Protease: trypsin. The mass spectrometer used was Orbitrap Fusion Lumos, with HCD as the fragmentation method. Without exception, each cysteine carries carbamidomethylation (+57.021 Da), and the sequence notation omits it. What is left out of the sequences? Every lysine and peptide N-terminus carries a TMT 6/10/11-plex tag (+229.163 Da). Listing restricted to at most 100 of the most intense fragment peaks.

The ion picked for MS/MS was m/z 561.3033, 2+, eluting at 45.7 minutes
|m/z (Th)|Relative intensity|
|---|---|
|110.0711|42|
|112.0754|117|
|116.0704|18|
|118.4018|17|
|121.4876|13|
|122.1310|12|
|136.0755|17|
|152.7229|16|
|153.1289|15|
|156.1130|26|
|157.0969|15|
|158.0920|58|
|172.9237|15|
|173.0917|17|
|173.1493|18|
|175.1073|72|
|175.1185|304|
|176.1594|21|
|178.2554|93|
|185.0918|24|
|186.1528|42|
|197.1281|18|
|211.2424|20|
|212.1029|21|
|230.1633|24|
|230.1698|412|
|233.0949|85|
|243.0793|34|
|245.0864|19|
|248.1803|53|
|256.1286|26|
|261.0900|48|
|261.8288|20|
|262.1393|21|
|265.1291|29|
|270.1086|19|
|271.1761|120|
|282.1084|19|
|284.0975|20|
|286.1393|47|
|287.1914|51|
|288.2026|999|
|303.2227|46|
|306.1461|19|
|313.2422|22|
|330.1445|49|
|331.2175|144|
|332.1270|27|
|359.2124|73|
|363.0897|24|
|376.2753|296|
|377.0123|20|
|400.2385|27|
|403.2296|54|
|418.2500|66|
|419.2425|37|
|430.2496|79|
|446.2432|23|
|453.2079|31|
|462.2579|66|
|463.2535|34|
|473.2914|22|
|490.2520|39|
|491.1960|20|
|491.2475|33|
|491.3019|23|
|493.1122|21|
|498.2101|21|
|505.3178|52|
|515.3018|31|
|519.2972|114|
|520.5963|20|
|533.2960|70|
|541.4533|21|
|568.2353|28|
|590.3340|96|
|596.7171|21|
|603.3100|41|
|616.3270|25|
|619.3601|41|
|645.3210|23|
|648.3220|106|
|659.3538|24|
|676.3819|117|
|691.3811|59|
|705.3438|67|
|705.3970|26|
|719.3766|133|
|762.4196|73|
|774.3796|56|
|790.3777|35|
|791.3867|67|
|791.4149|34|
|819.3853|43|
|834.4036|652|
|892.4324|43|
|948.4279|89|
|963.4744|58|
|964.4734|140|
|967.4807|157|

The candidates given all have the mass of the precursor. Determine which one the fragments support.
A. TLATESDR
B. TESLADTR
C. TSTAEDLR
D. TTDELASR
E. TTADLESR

Pick C, TSTAEDLR. In terms of matched b and y ions, the counts are 3 for A, 3 for B, 11 for C, 3 for D and 3 for E.

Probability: 99%
Matched peaks: 158.0920 is y1-NH3; 173.0917 is internal TA; 175.1185 is y1; 230.1698 is whole tag; 271.1761 is y2-NH3; 288.2026 is y2; 303.2227 is a1; 331.2175 is b1; 400.2385 is b2-H2O; 403.2296 is y3; 418.2500 is b2; 491.3019 is a3; 519.2972 is b3; 590.3340 is b4; 603.3100 is y5; 691.3811 is a5; 719.3766 is b5; 791.3867 is y7; 834.4036 is b6